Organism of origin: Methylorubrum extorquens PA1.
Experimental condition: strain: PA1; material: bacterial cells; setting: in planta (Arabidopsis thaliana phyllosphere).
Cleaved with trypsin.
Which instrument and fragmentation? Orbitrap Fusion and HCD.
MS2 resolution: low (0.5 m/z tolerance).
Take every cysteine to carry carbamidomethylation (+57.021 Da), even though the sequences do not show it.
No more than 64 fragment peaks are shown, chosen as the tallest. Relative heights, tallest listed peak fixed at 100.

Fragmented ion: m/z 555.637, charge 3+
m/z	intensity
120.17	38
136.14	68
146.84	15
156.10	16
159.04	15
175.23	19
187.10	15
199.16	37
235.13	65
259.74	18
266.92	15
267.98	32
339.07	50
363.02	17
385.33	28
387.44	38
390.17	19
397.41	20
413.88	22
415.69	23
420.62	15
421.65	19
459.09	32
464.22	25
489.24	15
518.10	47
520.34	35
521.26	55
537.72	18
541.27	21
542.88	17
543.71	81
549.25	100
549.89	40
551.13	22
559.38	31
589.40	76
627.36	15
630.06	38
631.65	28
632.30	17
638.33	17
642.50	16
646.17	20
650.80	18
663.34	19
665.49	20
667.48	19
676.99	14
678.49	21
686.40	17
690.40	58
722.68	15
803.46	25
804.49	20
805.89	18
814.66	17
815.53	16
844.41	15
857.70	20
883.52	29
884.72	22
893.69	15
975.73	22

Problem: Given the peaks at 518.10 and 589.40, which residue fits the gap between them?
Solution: The spacing of 71.30 matches alanine (A), whose residue mass is 71.04.

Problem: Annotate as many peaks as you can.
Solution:
| m/z | ion |
|---|---|
| 175.23 | y1 |
| 390.17 | y3 |
| 518.10 | y4 |
| 259.74 | y4²⁺ |
| 589.40 | y5 |
| 803.46 | y7 |
| 387.44 | b8-H2O²⁺ |
| 686.40 | b14-H2O²⁺ |
| 235.13 | a2 |
| 638.33 | b13²⁺ or y12²⁺ |
| 690.40 | y6 or b7 |
| 549.89 | parent-H2O³⁺ |
| 136.14 | imm(Y) |

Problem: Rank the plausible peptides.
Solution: VYGASVITALTAQNTR
Confidence in the match: secure